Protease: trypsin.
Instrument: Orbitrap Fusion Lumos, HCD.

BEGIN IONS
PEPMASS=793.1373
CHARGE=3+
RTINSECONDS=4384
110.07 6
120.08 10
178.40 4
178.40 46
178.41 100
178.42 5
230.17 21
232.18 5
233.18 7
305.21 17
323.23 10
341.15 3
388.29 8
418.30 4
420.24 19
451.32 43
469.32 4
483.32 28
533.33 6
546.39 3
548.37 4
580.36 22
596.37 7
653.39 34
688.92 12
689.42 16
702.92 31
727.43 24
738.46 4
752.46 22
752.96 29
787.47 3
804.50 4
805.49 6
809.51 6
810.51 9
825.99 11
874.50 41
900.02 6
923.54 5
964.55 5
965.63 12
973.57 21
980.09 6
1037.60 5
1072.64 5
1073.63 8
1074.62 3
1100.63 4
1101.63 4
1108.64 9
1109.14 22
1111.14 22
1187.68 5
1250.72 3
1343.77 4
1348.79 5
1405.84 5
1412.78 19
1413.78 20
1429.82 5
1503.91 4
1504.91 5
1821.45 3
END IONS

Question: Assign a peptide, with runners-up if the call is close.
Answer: (+304.21)-DLK(+304.21)PENVVFFEK(+304.21)
Probability: 99%
Alternative assignments: none

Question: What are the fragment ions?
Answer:
immonium F	120.08
whole tag	305.21
int. PEN	341.15
b1+	420.24
y1+	451.32
b3++	483.32
b2+	533.33
int. LK(+304.21)	546.39
y2+	580.36
b5++	596.37
b6++	653.39
b7++	702.92
y3+	727.43
b8++	752.46
b8++ iso1	752.96
precursor-NH3+++	787.47
b9++	825.99
y4+	874.50
b3+	965.63
y5+	973.57
y6+	1072.64
y9+	1412.78
y9+ iso1	1413.78
b8+	1503.91
b8+ iso1	1504.91

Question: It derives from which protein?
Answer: SNF-related serine/threonine-protein kinase (SNRK, Q9NRH2), residues 139 to 150.

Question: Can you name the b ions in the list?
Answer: b1, b2, b3, b5, b6, b7, b8 and b9.

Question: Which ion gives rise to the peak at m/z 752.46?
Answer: It is b8++ at m/z 752.46: the first 8 residues (DLKPENVV), charge 2+.

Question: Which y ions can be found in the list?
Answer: y1, y2, y3, y4, y5, y6 and y9.